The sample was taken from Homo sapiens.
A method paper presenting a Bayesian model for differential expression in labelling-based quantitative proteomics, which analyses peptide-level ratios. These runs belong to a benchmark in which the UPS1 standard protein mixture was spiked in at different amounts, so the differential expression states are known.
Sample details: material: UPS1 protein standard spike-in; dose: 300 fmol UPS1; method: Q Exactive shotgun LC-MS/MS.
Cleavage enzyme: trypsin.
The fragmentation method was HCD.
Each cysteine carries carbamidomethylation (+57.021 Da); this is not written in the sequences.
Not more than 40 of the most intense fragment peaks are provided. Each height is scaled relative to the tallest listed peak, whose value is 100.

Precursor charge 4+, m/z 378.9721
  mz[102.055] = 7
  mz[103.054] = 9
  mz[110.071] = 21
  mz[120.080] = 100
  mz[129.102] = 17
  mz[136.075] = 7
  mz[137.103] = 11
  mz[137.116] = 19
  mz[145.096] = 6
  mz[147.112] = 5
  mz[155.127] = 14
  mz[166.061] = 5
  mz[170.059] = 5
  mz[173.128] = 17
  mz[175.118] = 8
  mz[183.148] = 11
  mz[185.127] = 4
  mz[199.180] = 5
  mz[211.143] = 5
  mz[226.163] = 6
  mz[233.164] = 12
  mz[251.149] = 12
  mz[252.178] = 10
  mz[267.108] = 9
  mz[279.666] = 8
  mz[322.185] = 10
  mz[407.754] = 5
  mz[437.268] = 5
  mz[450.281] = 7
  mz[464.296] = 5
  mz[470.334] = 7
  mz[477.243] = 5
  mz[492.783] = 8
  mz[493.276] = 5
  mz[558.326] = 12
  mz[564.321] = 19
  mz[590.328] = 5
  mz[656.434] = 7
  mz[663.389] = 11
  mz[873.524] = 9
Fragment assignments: 175.12 is y1 | 322.19 is y2 | 450.28 is y3 | 564.32 is y4 | 663.39 is y5 | 873.52 is y7 | 437.27 is y7++ | 492.78 is y8-H2O++ | 493.28 is y8-NH3++ | 233.16 is a2 | 183.15 is internal PI-CO | 211.14 is internal PI | 251.15 is internal LH | 267.11 is internal HE | 477.24 is internal LHEP | 102.06 is immonium E | 110.07 is immonium H | 120.08 is immonium F
Peptide call: FLLHEPIVNKFR - near certain, 99%
Matched intensity: 58% | Backbone bonds with an ion: 6 of 11 | Protein match: Pescadillo homolog (PES1, O00541) | Residues: 72-83 | Organism: Homo sapiens | Neutral mass: 1511.859 Da